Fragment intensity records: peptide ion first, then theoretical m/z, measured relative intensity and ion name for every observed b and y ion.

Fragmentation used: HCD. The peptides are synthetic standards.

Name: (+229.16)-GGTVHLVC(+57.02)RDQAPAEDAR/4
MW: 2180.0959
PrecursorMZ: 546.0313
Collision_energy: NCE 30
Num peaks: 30
175.119 19 y1+
246.156 79 y2+
329.661 20 y6++
341.198 90 b5++
361.183 4 y3+
397.740 24 b6++
442.238 6 b10+++
445.261 20 b3+
447.274 6 b7++
484.924 20 b11+++
490.226 3 y4+
508.603 28 b12+++
544.329 92 b4+
561.263 10 y5+
564.633 5 b14+++
564.773 3 y10++
605.340 4 b9++
607.647 6 b15+++
644.789 25 y11++
645.990 36 b16+++
658.315 34 y6+
662.853 6 b10++
681.388 9 b5+
694.323 90 y12++
726.883 14 b11++
729.353 5 y7+
750.865 100 y13++
762.401 33 b12++
819.394 11 y14++
857.411 5 y8+

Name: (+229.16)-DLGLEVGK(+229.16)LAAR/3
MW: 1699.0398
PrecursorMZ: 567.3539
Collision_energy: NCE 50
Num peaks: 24
175.119 86 y1+
246.156 10 y2+
317.193 13 y3+
345.197 98 b1+
422.782 2 y6++
430.277 30 y4+
458.281 30 b2+
472.316 6 y7++
515.303 100 b3+
536.837 1 y8++
593.379 1 y9++
621.890 10 y10++
628.387 44 b4+
635.892 10 b8++
678.432 6 y11++
692.434 1 b9++
757.429 49 b5+
844.557 7 y6+
856.498 10 b6+
913.519 9 b7+
943.625 7 y7+
1072.668 5 y8+
1185.752 2 y9+
1242.773 5 y10+

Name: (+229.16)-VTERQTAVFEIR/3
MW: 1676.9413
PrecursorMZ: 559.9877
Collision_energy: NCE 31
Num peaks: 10
175.119 2 y1+
288.203 6 y2+
358.219 2 b4++
557.825 1 b8++
559.329 7 b3+
560.317 100 y9++
564.314 1 y4+
631.359 2 b9++
695.880 11 b10++
752.422 2 b11++

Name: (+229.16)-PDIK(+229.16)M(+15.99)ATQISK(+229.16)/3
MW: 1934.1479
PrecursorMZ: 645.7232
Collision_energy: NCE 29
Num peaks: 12
376.276 20 y1+
442.250 100 b2+
456.800 20 b4++
463.308 60 y2+
565.836 20 b6++
576.392 40 y3+
616.360 40 b7++
680.389 40 b8++
704.450 40 y4+
736.931 20 b9++
747.460 60 y9++
805.498 20 y5+

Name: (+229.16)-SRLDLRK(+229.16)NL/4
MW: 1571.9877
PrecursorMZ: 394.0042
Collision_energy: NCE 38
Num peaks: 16
132.102 3 y1+
237.155 17 b2++
293.697 2 b3++
317.202 5 b1+
324.205 4 b6+++
351.211 100 b4++
380.256 39 y4++
407.753 6 b5++
436.798 48 y5++
443.291 3 b7+++
473.303 9 b2+
485.803 4 b6++
494.311 12 y6++
550.853 4 y7++
603.403 4 y3+
701.414 2 b4+

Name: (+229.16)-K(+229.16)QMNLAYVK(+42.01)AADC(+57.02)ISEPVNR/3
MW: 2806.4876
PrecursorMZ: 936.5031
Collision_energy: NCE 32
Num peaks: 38
175.119 7 y1+
289.162 4 y2+
358.247 3 b2++
388.230 1 y3+
423.767 4 b3++
480.789 22 b4++
485.283 47 y4+
537.331 35 b5++
572.849 100 b6++
587.428 3 b1+
614.326 7 y5+
654.381 97 b7++
701.358 24 y6+
703.915 46 b8++
715.487 2 b2+
788.968 43 b9++
814.442 9 y7+
824.486 21 b10++
846.527 3 b3+
860.005 12 b11++
917.518 11 b12++
960.570 4 b4+
974.472 19 y8+
997.534 3 b13++
1054.076 1 b14++
1073.654 4 b5+
1089.499 14 y9+
1144.691 10 b6+
1160.536 21 y10+
1162.113 2 b16++
1231.574 27 y11+
1307.755 6 b7+
1317.195 2 b19++
1401.679 14 y12+
1406.823 7 b8+
1500.748 6 y13+
1663.811 3 y14+
1734.848 1 y15+